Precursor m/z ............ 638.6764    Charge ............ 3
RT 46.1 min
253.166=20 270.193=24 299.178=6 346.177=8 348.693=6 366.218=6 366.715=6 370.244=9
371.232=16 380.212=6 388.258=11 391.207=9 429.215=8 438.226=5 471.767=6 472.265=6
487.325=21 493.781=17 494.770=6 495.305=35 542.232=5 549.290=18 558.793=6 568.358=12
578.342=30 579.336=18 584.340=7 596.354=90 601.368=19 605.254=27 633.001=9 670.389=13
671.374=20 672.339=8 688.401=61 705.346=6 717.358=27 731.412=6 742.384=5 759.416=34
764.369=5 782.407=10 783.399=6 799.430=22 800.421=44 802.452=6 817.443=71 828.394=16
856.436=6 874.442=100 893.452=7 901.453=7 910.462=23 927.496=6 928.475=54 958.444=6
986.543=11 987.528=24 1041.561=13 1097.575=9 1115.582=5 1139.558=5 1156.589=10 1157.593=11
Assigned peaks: none
Best hit: none found

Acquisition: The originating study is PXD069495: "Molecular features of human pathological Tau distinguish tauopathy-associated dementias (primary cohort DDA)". The sample derives from Homo sapiens. The sample: material: cerebral cortex; clinical group: Alzheimer disease; extract: sarkosyl-insoluble fraction. Protease: trypsin. What were the spectra measured on? timsTOF Pro.